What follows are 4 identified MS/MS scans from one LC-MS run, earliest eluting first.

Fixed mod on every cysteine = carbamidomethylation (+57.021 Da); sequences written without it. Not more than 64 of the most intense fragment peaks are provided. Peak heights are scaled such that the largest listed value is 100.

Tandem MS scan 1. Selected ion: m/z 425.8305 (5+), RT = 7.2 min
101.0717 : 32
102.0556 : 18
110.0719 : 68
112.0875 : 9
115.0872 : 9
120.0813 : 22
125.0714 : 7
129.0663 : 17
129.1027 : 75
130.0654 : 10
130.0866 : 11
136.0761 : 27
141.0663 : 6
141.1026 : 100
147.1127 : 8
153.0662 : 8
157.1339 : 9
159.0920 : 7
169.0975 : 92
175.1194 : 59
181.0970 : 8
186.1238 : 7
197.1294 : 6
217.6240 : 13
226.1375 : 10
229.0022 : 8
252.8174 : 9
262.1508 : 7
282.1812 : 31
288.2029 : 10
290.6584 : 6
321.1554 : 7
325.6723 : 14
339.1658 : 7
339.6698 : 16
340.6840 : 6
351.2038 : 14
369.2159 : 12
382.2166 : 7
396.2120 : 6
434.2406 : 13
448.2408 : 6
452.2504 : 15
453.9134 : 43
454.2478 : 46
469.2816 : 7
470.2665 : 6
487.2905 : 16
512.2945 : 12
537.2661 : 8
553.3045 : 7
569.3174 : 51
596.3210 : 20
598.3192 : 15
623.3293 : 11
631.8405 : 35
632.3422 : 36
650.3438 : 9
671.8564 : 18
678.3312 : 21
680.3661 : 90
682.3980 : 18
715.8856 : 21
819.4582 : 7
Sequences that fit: {"PALSTQPAPASREHLGSHIR": 0.99}
Modifications: none
Formula: C91H149N31O28
Precursor error: -1.3 ppm
Share of listed intensity explained: 68%
Source protein: Pro-interleukin-16 (IL16, Q14005)
Organism: Homo sapiens
Annotation:
141.1026 a2
169.0975 b2
680.3661 y12^2
110.0719 imm H
175.1194 y1
569.3174 y5
454.2478 y12^3 isotope
453.9134 y12^3
632.3422 y11^2 isotope
631.8405 y11^2
101.0717 imm Q
282.1812 b3
715.8856 y13^2
678.3312 int. PASREH
596.3210 y10^2
102.0556 imm E
671.8564 y12-17^2
682.3980 y6
452.2504 b5-18
598.3192 b6
351.2038 b4-18
512.2945 y4
369.2159 b4
623.3293 y11-17^2
288.2029 y2
112.0875 imm R-17
819.4582 y7
470.2665 b5

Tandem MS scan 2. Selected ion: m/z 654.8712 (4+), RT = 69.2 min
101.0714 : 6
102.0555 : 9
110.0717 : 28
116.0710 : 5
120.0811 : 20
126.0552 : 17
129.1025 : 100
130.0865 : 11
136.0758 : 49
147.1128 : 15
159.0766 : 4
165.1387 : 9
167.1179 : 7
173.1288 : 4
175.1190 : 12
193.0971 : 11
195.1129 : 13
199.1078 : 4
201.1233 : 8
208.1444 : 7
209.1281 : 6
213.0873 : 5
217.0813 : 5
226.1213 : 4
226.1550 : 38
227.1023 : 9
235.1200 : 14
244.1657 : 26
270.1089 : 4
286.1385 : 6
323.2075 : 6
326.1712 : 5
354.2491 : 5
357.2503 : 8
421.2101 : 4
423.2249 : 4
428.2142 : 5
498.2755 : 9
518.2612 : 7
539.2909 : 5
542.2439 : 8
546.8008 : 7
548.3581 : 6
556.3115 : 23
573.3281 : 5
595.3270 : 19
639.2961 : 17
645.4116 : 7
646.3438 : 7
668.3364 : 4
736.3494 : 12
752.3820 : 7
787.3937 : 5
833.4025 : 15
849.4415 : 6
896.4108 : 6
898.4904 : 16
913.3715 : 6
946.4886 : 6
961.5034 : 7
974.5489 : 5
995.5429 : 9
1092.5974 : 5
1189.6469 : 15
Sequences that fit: {"KPPPPEVTDLPKKPPPPEVTDLPK": 0.99}
Modifications: none
Formula: C122H198N28O35
Precursor error: -0.7 ppm
Share of listed intensity explained: 52%
Source protein: PML-RARA-regulated adapter molecule 1 (PRAM1, Q96QH2)
Organism: Homo sapiens
Annotation:
129.1025 y1-18
226.1550 b2
244.1657 y2
595.3270 y11^2
639.2961 int. PPEVTD
898.4904 y8
147.1128 y1
1189.6469 y11
130.0865 y1-17
995.5429 y9
498.2755 y9^2
102.0555 imm E
357.2503 y3
542.2439 int. PEVTD
961.5034 b9
645.4116 int. PKKPPP
208.1444 b2-18
546.8008 y10^2
518.2612 int. PPPPE
209.1281 b2-17
323.2075 b3
548.3581 int. PKKPP
1092.5974 y10
354.2491 int. PKK
326.1712 int. PEV
573.3281 y5
421.2101 int. PPPE
423.2249 int. PPEV

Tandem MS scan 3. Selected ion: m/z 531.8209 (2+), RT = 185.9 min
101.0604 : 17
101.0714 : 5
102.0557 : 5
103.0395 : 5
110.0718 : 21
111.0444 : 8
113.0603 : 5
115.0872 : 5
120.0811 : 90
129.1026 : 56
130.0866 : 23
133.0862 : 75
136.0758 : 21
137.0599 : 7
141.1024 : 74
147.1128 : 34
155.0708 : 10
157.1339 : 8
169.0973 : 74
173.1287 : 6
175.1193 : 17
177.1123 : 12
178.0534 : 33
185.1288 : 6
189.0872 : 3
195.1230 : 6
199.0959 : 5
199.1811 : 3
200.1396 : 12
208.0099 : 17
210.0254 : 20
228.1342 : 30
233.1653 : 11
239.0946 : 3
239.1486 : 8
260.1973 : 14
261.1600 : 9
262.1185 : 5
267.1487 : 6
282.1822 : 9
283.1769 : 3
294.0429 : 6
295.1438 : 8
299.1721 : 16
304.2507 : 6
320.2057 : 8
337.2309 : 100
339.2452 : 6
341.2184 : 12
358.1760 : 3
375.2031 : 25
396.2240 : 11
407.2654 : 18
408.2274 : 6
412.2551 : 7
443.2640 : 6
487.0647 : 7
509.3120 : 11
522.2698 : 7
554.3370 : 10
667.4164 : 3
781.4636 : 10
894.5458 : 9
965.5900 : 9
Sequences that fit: {"PAINLFFLK": 0.99}
Modifications: none
Formula: C54H83N11O11
Precursor error: -0.1 ppm
Share of listed intensity explained: 49%
Source protein: Pre-mRNA-splicing regulator WTAP (WTAP, Q15007)
Organism: Homo sapiens
Annotation:
120.0811 imm F
169.0973 b2
141.1024 a2
129.1026 y1-18
147.1128 y1
375.2031 int. NLF
130.0866 y1-17
407.2654 y3
299.1721 int. AIN
260.1973 y2
341.2184 int. INL
396.2240 b4
509.3120 b5
781.4636 y6
554.3370 y4
282.1822 b3
894.5458 y7
965.5900 y8
412.2551 int. AINL
522.2698 int. NLFF
408.2274 int. LFF
667.4164 y5

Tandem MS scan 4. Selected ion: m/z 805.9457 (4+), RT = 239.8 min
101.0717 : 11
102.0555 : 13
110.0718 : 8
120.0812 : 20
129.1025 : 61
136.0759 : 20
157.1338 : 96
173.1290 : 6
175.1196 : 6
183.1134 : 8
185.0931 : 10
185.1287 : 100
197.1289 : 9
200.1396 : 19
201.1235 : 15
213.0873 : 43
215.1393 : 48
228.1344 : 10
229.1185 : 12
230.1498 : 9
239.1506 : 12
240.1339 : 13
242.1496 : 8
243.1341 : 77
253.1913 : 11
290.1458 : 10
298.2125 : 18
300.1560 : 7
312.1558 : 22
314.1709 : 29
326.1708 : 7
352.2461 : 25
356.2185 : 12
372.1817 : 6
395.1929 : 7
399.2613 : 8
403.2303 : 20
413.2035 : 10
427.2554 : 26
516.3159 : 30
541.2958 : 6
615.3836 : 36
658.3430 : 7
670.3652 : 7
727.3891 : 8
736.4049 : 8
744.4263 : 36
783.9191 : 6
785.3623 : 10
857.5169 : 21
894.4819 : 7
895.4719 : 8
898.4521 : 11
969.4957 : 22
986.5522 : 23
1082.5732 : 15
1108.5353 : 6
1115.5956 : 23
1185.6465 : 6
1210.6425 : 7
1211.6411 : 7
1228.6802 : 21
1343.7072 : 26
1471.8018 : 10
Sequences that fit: {"LALELPDVTKEDLAIQKDLEELEVILRD": 0.99}
Modifications: none
Formula: C143H242N34O49
Precursor error: +1.5 ppm
Share of listed intensity explained: 72%
Source protein: Regulator of microtubule dynamics protein 3 (RMDN3, Q96TC7)
Organism: Homo sapiens
Annotation:
185.1287 b2
157.1338 a2
243.1341 int. LE
215.1393 int. LE-28
213.0873 int. PD
615.3836 y5
744.4263 y6
516.3159 y4
314.1709 int. ALE
427.2554 b4
1343.7072 y11
1115.5956 y9
986.5522 y8
312.1558 int. PDV
857.5169 y7
1228.6802 y10
403.2303 y3
298.2125 b3
201.1235 int. VT
102.0555 imm E
356.2185 int. LEL
229.1185 int. DL
101.0717 imm Q
290.1458 y2
413.2035 int. PDVT
1471.8018 y12
185.0931 int. PD-28
230.1498 int. TK
242.1496 int. IQ
736.4049 y12^2
183.1134 int. VT-18
399.2613 a4
894.4819 y23^3
326.1708 int. LPD
300.1560 int. DLA
1185.6465 y20^2
173.1290 int. VT-28
541.2958 int. PDVTK

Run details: The specimen is from Homo sapiens. Precursors were fragmented using HCD.